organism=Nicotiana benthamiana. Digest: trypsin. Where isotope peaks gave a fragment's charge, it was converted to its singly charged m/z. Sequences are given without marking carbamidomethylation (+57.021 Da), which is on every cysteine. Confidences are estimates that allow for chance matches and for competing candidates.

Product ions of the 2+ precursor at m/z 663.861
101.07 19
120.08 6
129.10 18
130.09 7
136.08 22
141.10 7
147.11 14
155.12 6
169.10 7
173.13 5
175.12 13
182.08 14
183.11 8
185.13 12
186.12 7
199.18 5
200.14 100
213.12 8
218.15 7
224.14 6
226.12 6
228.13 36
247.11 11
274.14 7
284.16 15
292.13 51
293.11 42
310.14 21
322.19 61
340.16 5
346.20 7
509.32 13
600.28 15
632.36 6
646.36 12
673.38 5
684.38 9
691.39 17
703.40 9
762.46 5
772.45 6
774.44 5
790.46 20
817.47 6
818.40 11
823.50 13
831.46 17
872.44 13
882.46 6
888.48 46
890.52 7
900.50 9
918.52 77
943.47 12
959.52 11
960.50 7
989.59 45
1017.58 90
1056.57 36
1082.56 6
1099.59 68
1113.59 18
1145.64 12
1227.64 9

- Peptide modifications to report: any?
  Nope.

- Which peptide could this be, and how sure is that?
  VGGGPAGGAAAETLAK [0.90]

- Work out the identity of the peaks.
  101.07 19 unassigned
120.08 6 unassigned
129.10 18 a2
130.09 7 y1-17
136.08 22 unassigned
141.10 7 unassigned
147.11 14 y1
155.12 6 unassigned
169.10 7 unassigned
173.13 5 unassigned
175.12 13 unassigned
182.08 14 unassigned
183.11 8 unassigned
185.13 12 unassigned
186.12 7 a3
199.18 5 unassigned
200.14 100 y2-18
213.12 8 unassigned
218.15 7 y2
224.14 6 unassigned
226.12 6 unassigned
228.13 36 unassigned
247.11 11 unassigned
274.14 7 unassigned
284.16 15 unassigned
292.13 51 unassigned
293.11 42 unassigned
310.14 21 unassigned
322.19 61 unassigned
340.16 5 unassigned
346.20 7 unassigned
509.32 13 unassigned
600.28 15 unassigned
632.36 6 y6
646.36 12 unassigned
673.38 5 unassigned
684.38 9 unassigned
691.39 17 unassigned
703.40 9 y7
762.46 5 unassigned
772.45 6 unassigned
774.44 5 y8
790.46 20 unassigned
817.47 6 unassigned
818.40 11 unassigned
823.50 13 unassigned
831.46 17 y9
872.44 13 unassigned
882.46 6 unassigned
888.48 46 y10
890.52 7 unassigned
900.50 9 unassigned
918.52 77 unassigned
943.47 12 unassigned
959.52 11 y11
960.50 7 unassigned
989.59 45 unassigned
1017.58 90 unassigned
1056.57 36 y12
1082.56 6 unassigned
1099.59 68 unassigned
1113.59 18 y13
1145.64 12 unassigned
1227.64 9 y15

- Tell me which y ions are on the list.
  y1, y2, y6, y7, y8, y9, y10, y11, y12, y13 and y15.

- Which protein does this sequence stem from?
  Geranylgeranyl diphosphate reductase, chloroplastic (CHLP, Q9ZS34, Nicotiana tabacum), residues 58 to 73 (other genes whose proteins hold it: 3).

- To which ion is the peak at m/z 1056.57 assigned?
  The identity of the m/z 1056.57 peak is y12: the last 12 residues (PAGGAAAETLAK), charge 1+.